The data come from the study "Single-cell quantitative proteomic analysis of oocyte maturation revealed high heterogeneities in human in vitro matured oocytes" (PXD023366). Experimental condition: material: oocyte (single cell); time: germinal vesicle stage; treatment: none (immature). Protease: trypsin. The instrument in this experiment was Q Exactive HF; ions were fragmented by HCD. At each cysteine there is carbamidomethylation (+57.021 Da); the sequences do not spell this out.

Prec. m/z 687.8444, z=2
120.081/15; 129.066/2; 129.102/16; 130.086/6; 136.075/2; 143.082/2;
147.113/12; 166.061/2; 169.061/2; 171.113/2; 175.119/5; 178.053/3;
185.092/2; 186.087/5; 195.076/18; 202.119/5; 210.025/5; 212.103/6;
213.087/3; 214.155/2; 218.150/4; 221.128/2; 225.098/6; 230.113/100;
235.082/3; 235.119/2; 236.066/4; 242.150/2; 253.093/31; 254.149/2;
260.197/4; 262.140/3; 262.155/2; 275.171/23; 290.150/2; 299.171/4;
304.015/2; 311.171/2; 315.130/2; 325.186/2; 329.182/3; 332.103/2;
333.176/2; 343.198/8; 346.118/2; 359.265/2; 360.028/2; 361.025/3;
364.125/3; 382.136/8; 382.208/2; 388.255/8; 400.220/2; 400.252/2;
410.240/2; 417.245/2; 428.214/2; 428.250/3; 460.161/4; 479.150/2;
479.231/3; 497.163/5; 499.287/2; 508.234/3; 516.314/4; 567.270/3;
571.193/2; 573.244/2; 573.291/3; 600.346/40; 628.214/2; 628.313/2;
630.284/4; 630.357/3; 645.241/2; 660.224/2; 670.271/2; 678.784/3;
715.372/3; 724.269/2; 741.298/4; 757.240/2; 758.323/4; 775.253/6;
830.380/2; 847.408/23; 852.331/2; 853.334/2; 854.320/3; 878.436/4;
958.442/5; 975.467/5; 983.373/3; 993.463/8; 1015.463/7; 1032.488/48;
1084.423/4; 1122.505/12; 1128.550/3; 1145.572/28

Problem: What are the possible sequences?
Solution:
#1 TQIGQCGNQIGAK | 99%

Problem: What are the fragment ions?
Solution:
ion	m/z
y1	147.113
y2	218.150
y3	275.171
y4	388.255
y5	516.314
y6	630.357
y8	847.408
y9	975.467
y10	1032.488
y11	1145.572
y11^2	573.291
b2	230.113
b3	343.198
b4	400.220
y1-H2O	129.102
y1-NH3	130.086
y5-NH3	499.287
y8-NH3	830.380
y9-NH3	958.442
y10-NH3	1015.463
y10-NH3^2	508.234
y11-NH3	1128.550
b2-H2O	212.103
b2-NH3	213.087
b3-H2O	325.186
b4-H2O	382.208
a2	202.119
GA internal	129.066
IG internal	171.113
GQ internal	186.087
QI-CO internal	214.155
QI internal	242.150
QIG internal	299.171
CGN internal	332.103
GQC internal	346.118
QCGN internal	460.161

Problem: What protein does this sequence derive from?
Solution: Tubulin beta-8 chain (TUBB8, Q3ZCM7), residues 7 to 19.

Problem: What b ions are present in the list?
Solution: b2, b3 and b4.

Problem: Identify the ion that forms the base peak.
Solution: The identity of the m/z 230.113 peak is b2: the first 2 residues (TQ), charge 1+.